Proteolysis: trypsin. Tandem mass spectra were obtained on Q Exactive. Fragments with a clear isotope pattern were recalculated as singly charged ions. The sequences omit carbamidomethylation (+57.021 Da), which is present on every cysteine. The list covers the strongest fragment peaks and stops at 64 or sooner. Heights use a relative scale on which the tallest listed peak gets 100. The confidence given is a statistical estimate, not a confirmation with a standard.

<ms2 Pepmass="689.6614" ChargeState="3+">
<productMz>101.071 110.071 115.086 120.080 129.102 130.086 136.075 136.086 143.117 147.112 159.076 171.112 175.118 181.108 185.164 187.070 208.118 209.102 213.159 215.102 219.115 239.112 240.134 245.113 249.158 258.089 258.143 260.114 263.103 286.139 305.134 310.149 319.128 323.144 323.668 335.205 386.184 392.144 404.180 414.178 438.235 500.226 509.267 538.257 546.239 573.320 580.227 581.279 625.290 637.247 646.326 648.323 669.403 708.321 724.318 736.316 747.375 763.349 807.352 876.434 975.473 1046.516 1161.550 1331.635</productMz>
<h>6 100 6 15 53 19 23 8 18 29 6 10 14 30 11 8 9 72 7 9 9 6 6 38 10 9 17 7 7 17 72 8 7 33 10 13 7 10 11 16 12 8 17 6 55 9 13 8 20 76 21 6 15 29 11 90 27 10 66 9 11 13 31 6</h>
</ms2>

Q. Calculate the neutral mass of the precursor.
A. It is 2065.962 Da, since (m/z − 1.00728) × 3 gives that value.

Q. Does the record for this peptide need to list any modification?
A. Nope.

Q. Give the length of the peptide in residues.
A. 19 residues long.

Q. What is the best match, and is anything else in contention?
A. HANPCGVAVDADLTHAYQK
ID confidence: confident

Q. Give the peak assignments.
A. immonium H (110.07), b(7) (736.32), b(6) (637.25), b(2) (209.10), b(3)-18 (305.13), b(8) (807.35), y(1)-18 (129.10), b(3) (323.14), y(10) (1161.55), a(2) (181.11), a(7) (708.32), y(1) (147.11), y(6) (747.38), immonium Y (136.08), y(5) (646.33), y(1)-17 (130.09), internal-VA-28 (143.12), internal-AVD (286.14), y(4) (509.27), y(2)-17 (258.14), internal-PCGV (414.18), y(9) (1046.52), b(5) (580.23), y(3) (438.24), b(8)(2+) (404.18), internal-VA (171.11), y(5)(2+) (323.67), internal-PC (258.09), internal-VD (215.10), y(10)(2+) (581.28), internal-DA (187.07), internal-THA (310.15), internal-HAYQ (500.23), b(6)(2+) (319.13), immonium Q (101.07), internal-TH (239.11), internal-DA-28 (159.08)

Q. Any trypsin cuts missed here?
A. There are none.

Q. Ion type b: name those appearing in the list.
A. b2, b3, b5, b6, b7 and b8.

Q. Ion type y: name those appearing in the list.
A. y1, y3, y4, y5, y6, y9 and y10.

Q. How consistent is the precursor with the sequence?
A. We calculate m/z 689.6619, so the error is -0.8 ppm.